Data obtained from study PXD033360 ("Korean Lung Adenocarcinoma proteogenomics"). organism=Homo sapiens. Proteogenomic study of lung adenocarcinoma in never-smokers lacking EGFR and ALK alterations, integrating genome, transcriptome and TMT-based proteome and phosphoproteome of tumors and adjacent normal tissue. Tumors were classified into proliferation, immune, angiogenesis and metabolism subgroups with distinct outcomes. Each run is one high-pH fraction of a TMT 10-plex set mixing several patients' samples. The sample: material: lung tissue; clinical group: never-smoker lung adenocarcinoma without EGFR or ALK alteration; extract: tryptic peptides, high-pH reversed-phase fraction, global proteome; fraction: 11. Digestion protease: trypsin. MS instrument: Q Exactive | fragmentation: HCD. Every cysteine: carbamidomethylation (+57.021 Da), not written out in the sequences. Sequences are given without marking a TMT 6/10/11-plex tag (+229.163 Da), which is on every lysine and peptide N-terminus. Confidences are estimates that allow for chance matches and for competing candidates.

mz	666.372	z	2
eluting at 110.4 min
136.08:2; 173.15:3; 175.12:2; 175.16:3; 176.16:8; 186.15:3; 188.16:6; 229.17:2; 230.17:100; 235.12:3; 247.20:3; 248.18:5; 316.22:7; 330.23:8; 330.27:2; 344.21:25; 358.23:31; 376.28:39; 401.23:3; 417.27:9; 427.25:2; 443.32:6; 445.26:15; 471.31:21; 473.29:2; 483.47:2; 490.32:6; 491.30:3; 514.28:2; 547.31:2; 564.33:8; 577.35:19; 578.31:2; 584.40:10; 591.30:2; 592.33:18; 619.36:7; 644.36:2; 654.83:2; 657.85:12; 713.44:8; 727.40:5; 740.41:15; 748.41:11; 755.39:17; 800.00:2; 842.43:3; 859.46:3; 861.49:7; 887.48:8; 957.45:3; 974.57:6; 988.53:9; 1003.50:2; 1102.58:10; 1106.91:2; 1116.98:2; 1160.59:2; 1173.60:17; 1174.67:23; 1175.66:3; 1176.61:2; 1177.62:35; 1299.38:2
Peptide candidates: {"NTFYSNK": "99%"}
Modifications: only the fixed ones
Monoisotopic mass: 1330.7287 Da
Explained intensity: 54%
Backbone bonds with an ion: 6 of 6
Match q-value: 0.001
Precursor neutral mass: 1330.729 Da
Residues whose order the peaks leave open: none
What each peak is: 136.08 immonium Y | 230.17 whole tag | 316.22 a1 | 344.21 b1 | 376.28 y1 | 417.27 a2 | 427.25 b2-H2O | 445.26 b2 | 473.29 y2-NH3 | 490.32 y2 | 564.33 a3 | 577.35 y3 | 592.33 b3 | 657.85 prec-NH3²⁺ | 727.40 a4 | 740.41 y4 | 755.39 b4 | 842.43 b5 | 887.48 y5 | 988.53 y6